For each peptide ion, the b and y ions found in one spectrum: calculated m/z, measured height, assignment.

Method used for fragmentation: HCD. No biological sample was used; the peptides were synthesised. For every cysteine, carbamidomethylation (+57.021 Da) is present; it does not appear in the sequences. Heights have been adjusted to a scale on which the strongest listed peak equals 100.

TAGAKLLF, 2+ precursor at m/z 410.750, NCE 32
166.086	100	y(1)
173.092	86	b(2)
230.114	12	b(3)
279.170	11	y(2)
301.151	6	b(4)
429.246	6	b(5)
520.349	17	y(4)
542.330	25	b(6)
591.386	7	y(5)
648.408	46	y(6)
655.414	12	b(7)
719.445	15	y(7)

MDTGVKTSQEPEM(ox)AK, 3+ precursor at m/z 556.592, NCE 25
147.113	2	y(1)
218.150	2	y(2)
247.075	41	b(2)
296.144	17	y(5) 2+
348.122	7	b(3)
365.185	3	y(3)
474.726	2	b(9) 2+
494.228	2	y(4)
504.212	4	b(5)
539.248	6	b(10) 2+
582.782	14	y(10) 2+
591.281	54	y(5)
632.307	6	b(6)
660.827	29	y(12) 2+
711.351	100	y(13) 2+
720.323	11	y(6)
768.864	81	y(14) 2+
820.387	2	b(8)
848.382	2	y(7)
935.414	3	y(8)
948.445	4	b(9)
1036.462	5	y(9)
1077.488	3	b(10)
1164.557	1	y(10)

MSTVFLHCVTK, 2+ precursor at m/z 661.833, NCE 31
147.113	9	y(1)
219.080	14	b(2)
248.160	18	y(2)
320.127	16	b(3)
347.229	3	y(3)
452.739	14	y(7) 2+
502.273	16	y(8) 2+
507.260	30	y(4)
552.797	21	y(9) 2+
596.313	25	y(10) 2+
644.318	58	y(5)
757.403	44	y(6)
816.407	5	b(7)
904.471	100	y(7)
976.438	7	b(8)
1003.539	27	y(8)
1075.506	6	b(9)
1104.587	18	y(9)
1176.554	2	b(10)
1191.619	18	y(10)

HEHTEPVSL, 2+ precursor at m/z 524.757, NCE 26
110.071	2	immonium H
132.102	14	y(1)
219.134	89	y(2)
267.109	3	b(2)
317.633	9	b(5) 2+
318.202	2	y(3)
366.159	100	b(6) 2+
404.168	5	b(3)
415.255	34	y(4)
415.693	60	b(7) 2+
459.209	44	b(8) 2+
505.215	5	b(4)
634.258	73	b(5)
731.311	4	b(6)
830.379	54	b(7)
917.411	6	b(8)

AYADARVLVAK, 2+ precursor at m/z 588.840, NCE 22
147.113	50	y(1)
218.150	81	y(2)
235.108	43	b(2)
306.145	6	b(3)
317.218	25	y(3)
378.758	49	y(7) 2+
421.172	23	b(4)
430.302	7	y(4)
430.735	13	b(8) 2+
471.790	39	y(9) 2+
480.269	19	b(9) 2+
515.788	7	b(10) 2+
553.322	20	y(10) 2+
648.310	7	b(6)
747.378	15	b(7)
756.509	37	y(7)
860.462	35	b(8)
871.536	19	y(8)
942.573	43	y(9)
959.531	100	b(9)
1030.568	76	b(10)

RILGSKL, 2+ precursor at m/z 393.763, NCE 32
132.102	21	y(1)
260.197	9	y(2)
264.169	2	b(5) 2+
270.192	11	b(2)
328.216	3	b(6) 2+
383.277	19	b(3)
404.250	3	y(4)
440.298	43	b(4)
517.334	2	y(5)
527.330	100	b(5)
655.425	47	b(6)

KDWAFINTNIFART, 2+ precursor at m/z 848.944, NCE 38
120.066	5	y(1)
244.129	60	b(2)
276.167	12	y(2)
347.204	18	y(3)
430.208	23	b(3)
494.272	33	y(4)
501.246	23	b(4)
607.356	11	y(5)
648.314	17	b(5)
721.399	29	y(6)
761.398	4	b(6)
822.447	35	y(7)
936.490	100	y(8)
1049.574	84	y(9)
1196.642	72	y(10)
1267.679	45	y(11)
1453.759	10	y(12)

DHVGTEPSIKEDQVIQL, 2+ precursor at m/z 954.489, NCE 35
132.102	2	y(1)
253.093	100	b(2)
260.160	6	y(2)
352.162	39	b(3)
373.245	2	y(3)
409.183	7	b(4)
510.231	7	b(5)
597.293	2	b(11) 2+
639.273	22	b(6)
654.807	3	b(12) 2+
718.836	3	b(13) 2+
736.326	1	b(7)
768.370	3	b(14) 2+
823.358	5	b(8)
936.442	8	b(9)
972.536	1	y(8)
1064.537	2	b(10)
1193.580	1	b(11)
1269.705	4	y(11)
1308.607	2	b(12)
1436.665	2	b(13)
1535.734	2	b(14)
1556.817	1	y(14)
1648.818	1	b(15)

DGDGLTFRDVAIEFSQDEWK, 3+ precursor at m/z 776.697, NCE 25
147.113	18	y(1)
173.056	4	b(2)
288.083	12	b(3)
333.192	16	y(2)
345.104	9	b(4)
396.680	2	y(6) 2+
458.188	17	b(5)
462.235	6	y(3)
470.214	16	y(7) 2+
489.220	7	b(9) 2+
534.735	2	y(8) 2+
538.754	20	b(10) 2+
559.236	4	b(6)
574.273	54	b(11) 2+
577.262	17	y(4)
591.277	9	y(9) 2+
630.815	22	b(12) 2+
695.336	26	b(13) 2+
705.320	23	y(5)
768.870	4	b(14) 2+
792.352	74	y(6)
811.894	6	y(13) 2+
812.386	9	b(15) 2+
862.405	5	b(8)
876.415	2	b(16) 2+
885.428	18	y(14) 2+
935.952	55	y(15) 2+
939.421	100	y(7)
977.432	11	b(9)
992.494	7	y(16) 2+
1021.005	18	y(17) 2+
1068.463	83	y(8)
1076.501	22	b(10)
1078.518	7	y(18) 2+
1107.029	3	y(19) 2+
1147.538	89	b(11)
1181.547	23	y(9)
1252.584	17	y(10)
1260.622	26	b(12)
1389.664	20	b(13)

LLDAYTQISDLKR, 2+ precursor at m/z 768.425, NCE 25
175.119	14	y(1)
227.175	29	b(2)
342.202	43	b(3)
413.239	29	b(4)
416.298	14	y(3)
576.303	14	b(5)
597.828	43	y(10) 2+
618.357	57	y(5)
655.341	86	y(11) 2+
711.883	29	y(12) 2+
731.441	43	y(6)
859.500	43	y(7)
960.547	100	y(8)
1123.611	57	y(9)
1194.648	14	y(10)
1309.675	57	y(11)

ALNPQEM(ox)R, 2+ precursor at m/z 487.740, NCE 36
175.119	18	y(1)
185.128	87	b(2)
299.171	11	b(3)
322.154	24	y(2)
338.658	76	y(5) 2+
451.197	26	y(3)
579.255	24	y(4)
676.308	100	y(5)
790.351	26	y(6)

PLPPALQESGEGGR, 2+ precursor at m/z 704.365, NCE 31
175.119	3	y(1)
211.144	5	b(2)
289.162	2	y(3)
550.770	12	y(11) 2+
562.258	3	y(6)
599.297	100	y(12) 2+
691.301	3	y(7)
819.359	4	y(8)
932.443	3	y(9)
1003.480	3	y(10)
1100.533	11	y(11)
1197.586	8	y(12)

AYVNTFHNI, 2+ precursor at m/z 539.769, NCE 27
132.102	6	y(1)
235.108	100	b(2)
246.145	3	y(2)
334.176	11	b(3)
383.204	29	y(3)
422.719	6	y(7) 2+
448.219	2	b(4)
504.251	4	y(8) 2+
530.272	10	y(4)
631.320	26	y(5)
745.363	84	y(6)
844.431	90	y(7)
1007.495	4	y(8)

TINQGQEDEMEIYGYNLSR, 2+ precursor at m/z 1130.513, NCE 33
175.119	13	y(1)
215.139	23	b(2)
262.151	18	y(2)
329.182	15	b(3)
375.235	7	y(3)
457.241	4	b(4)
489.278	37	y(4)
652.341	13	y(5)
709.363	72	y(6)
872.426	100	y(7)
985.510	40	y(8)
1114.553	34	y(9)
1245.593	35	y(10)
1374.636	21	y(11)
1489.663	19	y(12)
1618.705	12	y(13)
1803.785	4	y(15)